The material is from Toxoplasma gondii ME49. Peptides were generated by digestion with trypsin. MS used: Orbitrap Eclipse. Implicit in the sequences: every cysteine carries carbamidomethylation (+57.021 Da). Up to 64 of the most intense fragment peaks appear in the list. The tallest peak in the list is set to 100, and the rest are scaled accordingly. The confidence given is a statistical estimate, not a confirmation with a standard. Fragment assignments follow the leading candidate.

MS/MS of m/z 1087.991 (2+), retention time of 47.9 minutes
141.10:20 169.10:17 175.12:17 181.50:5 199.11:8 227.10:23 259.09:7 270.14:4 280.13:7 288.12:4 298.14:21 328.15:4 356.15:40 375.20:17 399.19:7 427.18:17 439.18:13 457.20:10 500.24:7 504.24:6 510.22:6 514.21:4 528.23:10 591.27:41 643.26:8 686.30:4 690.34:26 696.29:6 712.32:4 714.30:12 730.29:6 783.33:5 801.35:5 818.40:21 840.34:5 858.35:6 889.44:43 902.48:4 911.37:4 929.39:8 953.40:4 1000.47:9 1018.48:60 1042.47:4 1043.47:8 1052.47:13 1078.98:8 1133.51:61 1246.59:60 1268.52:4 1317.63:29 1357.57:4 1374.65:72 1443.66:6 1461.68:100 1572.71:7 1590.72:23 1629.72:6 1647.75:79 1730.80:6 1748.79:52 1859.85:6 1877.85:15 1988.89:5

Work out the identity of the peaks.
y1 +R	175.12
y3 +AE	375.20
y4 +E	504.24
y5 +S	591.27
y6 +V	690.34
y7 +Q	818.40
y8 +A	889.44
y9 +E	1018.48
y10 +D	1133.51
y11 +L	1246.59
y12 +A	1317.63
y13 +G	1374.65
y14 +S	1461.68
y15 +E	1590.72
y16 +G	1647.75
y17 +T	1748.79
y18 +E	1877.85
y20(2+) +PE	1052.47
b2 +AP	169.10
b3 +E	298.14
b4 +E	427.18
b5 +T	528.23
b7 +GE	714.30
b9 +SG	858.35
b10 +A	929.39
b11 +L	1042.47
b14 +DEA	1357.57
y9-H2O	1000.47
y14-H2O	1443.66
y15-H2O	1572.71
y16-H2O	1629.72
y19-H2O	1988.89
y20-H2O(2+)	1043.47
b3-H2O	280.13
b5-H2O	510.22
b7-H2O	696.29
b9-H2O	840.34
b10-H2O	911.37
b13-H2O	1268.52
a2	141.10
a3	270.14
a4	399.19
a5	500.24
a7	686.30
prec-H2O(2+)	1078.98
internal-PE-CO	199.11
internal-PE	227.10
internal-EE	259.09
internal-ETG	288.12
internal-PEE	356.15
internal-PEET	457.20
internal-PEETG	514.21
internal-PEETGE	643.26

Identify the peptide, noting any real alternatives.
1) APEETGESGALDEAQVSEAER, almost certain

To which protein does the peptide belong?
BOS complex subunit NCLN (TGME49_231130, S8EZY4), residues 203 to 223.

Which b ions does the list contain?
b2, b3, b4, b5, b7, b9, b10, b11 and b14.

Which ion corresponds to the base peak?
m/z 1461.68 is labelled y14, which refers to the last 14 residues (SGALDEAQVSEAER), charge 1+.

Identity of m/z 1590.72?
You are looking at y15 at m/z 1590.72, which corresponds to the last 15 residues (ESGALDEAQVSEAER), charge 1+.